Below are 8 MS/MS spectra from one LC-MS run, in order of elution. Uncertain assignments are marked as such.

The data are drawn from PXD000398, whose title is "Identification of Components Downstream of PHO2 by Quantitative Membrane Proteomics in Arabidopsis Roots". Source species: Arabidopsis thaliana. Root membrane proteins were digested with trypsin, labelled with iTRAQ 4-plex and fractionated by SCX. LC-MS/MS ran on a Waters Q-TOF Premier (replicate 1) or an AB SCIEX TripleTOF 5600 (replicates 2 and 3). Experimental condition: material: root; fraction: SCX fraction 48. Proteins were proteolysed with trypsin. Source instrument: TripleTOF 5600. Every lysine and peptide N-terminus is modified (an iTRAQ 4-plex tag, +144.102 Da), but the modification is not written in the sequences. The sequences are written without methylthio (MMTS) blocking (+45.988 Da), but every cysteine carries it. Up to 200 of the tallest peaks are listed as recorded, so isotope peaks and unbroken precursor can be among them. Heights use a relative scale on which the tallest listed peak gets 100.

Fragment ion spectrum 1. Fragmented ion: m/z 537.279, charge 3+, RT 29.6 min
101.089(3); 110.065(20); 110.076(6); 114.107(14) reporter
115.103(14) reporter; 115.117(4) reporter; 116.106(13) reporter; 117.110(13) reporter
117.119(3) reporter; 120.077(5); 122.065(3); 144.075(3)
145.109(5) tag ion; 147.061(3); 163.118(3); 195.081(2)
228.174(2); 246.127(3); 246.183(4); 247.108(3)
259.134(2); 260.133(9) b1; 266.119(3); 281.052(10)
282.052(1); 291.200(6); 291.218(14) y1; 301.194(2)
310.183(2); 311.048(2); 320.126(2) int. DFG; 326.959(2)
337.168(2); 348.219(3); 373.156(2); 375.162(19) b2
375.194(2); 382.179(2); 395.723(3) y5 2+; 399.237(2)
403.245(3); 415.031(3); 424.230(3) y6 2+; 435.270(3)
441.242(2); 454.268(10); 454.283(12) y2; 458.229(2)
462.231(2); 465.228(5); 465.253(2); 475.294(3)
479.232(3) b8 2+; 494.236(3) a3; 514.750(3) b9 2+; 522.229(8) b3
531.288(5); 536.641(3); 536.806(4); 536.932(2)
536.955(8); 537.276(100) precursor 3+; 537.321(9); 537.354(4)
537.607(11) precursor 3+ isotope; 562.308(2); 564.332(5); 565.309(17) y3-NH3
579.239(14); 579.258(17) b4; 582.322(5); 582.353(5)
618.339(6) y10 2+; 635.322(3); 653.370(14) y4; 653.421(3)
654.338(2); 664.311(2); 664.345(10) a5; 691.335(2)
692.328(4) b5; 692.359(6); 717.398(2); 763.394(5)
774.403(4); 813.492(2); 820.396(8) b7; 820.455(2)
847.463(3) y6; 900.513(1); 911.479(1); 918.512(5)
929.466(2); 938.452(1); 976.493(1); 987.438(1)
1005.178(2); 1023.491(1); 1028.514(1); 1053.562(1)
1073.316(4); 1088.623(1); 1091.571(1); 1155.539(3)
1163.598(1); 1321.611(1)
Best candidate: DDFGIAGHAQYK (0.99)
Modified residues: only the fixed ones
Explained intensity: 55%
Bonds covered: 11 of 11

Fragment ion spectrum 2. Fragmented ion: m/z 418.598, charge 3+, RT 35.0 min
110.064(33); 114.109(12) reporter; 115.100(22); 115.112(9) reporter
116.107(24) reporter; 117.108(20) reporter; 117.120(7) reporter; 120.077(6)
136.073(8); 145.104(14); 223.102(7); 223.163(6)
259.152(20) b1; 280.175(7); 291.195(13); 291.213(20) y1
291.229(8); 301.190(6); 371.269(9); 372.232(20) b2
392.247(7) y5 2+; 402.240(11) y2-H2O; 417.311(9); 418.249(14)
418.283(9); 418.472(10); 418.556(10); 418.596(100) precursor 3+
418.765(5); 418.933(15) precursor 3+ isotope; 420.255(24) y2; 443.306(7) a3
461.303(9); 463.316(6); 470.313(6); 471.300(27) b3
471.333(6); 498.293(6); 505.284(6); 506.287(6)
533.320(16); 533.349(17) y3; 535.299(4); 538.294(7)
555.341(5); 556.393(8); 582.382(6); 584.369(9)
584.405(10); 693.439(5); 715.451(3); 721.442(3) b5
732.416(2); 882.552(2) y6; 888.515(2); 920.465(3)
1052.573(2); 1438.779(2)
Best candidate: NLVLHLEK (0.99)
Modified residues: only the fixed ones
Explained intensity: 52%
Bonds covered: 6 of 7

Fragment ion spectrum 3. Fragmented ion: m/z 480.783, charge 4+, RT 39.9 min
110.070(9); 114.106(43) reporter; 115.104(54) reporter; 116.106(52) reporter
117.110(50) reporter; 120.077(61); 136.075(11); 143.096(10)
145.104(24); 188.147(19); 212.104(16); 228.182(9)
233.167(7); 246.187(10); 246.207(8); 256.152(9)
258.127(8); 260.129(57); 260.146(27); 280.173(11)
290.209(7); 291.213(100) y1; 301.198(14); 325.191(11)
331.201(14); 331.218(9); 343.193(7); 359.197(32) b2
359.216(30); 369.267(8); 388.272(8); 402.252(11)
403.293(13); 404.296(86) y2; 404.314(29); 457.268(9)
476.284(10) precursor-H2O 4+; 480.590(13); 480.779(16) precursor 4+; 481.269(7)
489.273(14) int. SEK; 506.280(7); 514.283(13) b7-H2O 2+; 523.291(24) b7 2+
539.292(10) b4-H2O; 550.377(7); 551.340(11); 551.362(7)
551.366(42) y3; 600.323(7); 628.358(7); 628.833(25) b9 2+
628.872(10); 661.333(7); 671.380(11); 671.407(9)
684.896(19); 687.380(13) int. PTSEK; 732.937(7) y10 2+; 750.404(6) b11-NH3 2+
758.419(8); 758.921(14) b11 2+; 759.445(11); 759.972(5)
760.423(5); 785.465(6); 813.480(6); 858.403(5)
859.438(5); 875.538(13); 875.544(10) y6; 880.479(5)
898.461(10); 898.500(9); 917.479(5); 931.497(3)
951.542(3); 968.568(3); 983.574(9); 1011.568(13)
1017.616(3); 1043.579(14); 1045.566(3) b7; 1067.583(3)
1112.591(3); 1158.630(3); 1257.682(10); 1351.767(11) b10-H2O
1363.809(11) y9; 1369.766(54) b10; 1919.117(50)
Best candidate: DVPTSEKPNLFIK (0.99)
Modified residues: only the fixed ones
Explained intensity: 47%
Bonds covered: 8 of 12

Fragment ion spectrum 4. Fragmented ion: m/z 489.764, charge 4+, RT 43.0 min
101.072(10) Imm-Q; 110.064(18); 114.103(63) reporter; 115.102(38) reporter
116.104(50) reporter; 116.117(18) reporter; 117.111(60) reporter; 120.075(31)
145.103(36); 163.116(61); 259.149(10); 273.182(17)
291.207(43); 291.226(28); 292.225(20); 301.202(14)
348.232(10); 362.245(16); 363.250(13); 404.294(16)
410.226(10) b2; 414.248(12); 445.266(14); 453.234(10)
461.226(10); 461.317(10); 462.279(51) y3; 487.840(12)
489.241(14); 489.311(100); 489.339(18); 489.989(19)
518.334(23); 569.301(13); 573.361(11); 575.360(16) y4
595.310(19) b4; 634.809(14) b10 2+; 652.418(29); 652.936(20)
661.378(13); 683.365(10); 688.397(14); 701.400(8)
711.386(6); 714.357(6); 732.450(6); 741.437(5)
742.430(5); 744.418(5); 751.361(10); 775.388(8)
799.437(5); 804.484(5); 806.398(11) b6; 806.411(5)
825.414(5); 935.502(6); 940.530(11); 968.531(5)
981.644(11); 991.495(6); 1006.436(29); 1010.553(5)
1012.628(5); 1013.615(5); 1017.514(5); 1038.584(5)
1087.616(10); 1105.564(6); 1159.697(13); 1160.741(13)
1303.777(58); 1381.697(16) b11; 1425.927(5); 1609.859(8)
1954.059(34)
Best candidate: QHANPNMSIMLIGNK (0.90)
Modified residues: only the fixed ones
Explained intensity: 27%
Bonds covered: 6 of 14
Source protein: Ras-related protein RABB1b (RABB1B, Q38922)

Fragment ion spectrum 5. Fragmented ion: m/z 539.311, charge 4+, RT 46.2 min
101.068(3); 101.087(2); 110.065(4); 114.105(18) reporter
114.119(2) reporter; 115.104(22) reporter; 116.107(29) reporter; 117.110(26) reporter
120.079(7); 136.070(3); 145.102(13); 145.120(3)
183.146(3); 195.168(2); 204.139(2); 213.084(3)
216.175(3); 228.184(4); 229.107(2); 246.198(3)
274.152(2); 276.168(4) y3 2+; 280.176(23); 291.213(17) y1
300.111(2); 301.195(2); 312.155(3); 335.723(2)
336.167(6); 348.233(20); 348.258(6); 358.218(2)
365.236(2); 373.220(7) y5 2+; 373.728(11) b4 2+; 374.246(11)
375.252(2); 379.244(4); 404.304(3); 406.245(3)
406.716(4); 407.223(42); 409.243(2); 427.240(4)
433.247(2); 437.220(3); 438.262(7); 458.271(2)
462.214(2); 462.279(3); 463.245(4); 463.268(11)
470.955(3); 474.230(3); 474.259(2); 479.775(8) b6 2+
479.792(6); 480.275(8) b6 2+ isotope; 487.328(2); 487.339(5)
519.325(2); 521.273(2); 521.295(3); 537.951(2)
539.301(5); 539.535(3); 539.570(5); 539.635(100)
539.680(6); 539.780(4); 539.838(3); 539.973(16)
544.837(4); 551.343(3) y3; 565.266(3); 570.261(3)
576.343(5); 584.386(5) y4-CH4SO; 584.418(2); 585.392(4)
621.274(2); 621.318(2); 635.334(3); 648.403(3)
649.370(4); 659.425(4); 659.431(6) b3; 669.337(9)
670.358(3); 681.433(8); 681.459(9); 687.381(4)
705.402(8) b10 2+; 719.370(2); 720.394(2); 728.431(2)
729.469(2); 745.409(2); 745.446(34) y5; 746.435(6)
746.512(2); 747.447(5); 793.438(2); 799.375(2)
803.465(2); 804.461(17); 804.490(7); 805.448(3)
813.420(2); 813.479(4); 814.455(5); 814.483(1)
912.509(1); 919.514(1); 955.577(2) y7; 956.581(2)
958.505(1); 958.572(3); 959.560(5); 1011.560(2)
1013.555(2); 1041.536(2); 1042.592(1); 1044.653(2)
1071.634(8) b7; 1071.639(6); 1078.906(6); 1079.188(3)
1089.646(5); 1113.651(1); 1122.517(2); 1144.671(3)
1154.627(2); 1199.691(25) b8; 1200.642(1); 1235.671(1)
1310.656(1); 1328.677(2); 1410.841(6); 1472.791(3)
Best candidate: KLESPDLQPLPPLM[Oxidation]K (0.90)
Modified residues: oxidation on M14
Explained intensity: 28%
Bonds covered: 8 of 14
Source protein: Formin-like protein 1 (FH1, Q9SE97)

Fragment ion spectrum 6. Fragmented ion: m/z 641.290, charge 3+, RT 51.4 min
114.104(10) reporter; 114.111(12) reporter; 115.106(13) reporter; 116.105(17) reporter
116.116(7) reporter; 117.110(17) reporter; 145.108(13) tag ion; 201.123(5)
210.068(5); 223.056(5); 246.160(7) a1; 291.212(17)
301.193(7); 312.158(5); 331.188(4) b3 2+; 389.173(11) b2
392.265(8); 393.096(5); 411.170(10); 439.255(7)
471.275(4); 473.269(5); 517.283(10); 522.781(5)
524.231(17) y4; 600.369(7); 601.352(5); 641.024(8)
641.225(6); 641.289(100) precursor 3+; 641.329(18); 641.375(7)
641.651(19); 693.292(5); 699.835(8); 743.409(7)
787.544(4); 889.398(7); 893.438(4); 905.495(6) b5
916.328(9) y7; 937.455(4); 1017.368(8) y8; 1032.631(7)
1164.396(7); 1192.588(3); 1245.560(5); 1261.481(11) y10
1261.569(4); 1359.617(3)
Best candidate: EDKPFTCQDISCR (0.90)
Modified residues: only the fixed ones
Explained intensity: 53%
Bonds covered: 5 of 12

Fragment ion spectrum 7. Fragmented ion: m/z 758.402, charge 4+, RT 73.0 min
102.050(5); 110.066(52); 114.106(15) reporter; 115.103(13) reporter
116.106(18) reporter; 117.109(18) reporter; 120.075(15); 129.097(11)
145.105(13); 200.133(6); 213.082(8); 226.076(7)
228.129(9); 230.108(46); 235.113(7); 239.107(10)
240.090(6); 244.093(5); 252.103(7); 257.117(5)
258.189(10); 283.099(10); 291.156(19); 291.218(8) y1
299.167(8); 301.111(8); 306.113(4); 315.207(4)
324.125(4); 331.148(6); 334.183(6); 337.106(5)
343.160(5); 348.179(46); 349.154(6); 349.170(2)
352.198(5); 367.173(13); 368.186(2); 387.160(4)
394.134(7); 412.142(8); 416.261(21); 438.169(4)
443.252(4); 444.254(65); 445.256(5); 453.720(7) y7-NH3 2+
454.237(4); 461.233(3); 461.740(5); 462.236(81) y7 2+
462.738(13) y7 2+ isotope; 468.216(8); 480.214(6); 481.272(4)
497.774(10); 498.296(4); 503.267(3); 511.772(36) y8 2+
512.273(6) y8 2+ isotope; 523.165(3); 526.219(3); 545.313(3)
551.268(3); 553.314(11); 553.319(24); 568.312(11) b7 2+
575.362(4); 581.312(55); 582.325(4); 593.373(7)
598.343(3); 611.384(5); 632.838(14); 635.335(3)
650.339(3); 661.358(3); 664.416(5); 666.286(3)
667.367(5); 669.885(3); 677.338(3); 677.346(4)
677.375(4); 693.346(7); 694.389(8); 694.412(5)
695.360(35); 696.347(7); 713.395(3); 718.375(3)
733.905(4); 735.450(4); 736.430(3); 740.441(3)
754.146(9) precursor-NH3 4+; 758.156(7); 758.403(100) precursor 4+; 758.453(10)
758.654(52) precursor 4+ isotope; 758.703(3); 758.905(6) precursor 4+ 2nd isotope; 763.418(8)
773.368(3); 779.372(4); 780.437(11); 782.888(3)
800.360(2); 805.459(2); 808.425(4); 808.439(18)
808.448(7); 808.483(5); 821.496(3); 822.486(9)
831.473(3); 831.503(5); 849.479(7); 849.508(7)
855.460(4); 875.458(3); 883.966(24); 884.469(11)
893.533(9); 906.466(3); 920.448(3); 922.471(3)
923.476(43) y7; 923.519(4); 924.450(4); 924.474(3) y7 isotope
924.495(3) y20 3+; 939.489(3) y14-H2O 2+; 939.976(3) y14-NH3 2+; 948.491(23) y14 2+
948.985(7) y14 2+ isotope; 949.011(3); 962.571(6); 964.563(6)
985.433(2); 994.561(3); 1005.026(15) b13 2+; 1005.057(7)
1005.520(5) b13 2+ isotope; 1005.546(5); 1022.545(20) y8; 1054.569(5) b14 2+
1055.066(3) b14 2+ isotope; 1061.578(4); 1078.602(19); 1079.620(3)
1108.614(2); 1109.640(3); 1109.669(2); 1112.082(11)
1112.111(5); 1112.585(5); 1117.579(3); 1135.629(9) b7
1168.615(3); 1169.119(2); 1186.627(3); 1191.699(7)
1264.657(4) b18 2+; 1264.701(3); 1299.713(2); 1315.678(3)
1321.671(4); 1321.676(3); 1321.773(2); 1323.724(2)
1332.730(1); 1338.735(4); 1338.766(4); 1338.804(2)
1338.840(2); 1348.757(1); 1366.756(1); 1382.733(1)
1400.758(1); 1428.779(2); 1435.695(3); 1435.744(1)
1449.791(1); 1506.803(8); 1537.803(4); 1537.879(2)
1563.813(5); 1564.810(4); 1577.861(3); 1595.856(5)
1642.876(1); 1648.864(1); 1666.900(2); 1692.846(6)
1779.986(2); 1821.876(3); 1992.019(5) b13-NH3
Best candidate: DIKTPYEKMLENNVEFGSPDK (0.60); else another sequence or form (0.40)

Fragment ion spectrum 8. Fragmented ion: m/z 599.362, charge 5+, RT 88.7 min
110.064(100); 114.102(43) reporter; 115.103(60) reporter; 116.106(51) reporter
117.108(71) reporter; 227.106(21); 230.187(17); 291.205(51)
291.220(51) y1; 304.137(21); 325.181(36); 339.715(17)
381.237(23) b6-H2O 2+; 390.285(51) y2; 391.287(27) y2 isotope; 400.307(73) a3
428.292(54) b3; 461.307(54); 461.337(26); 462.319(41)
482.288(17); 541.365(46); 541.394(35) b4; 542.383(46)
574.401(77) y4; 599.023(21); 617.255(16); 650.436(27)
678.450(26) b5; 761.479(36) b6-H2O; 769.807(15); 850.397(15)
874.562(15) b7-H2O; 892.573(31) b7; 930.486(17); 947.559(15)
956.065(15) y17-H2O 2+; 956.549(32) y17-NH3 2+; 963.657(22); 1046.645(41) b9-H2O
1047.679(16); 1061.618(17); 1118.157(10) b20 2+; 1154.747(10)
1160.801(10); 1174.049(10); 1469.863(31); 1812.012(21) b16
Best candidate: IGLLHTLATLPSHPESVPINALLAVK (0.90)
Modified residues: only the fixed ones
Explained intensity: 53%
Bonds covered: 9 of 25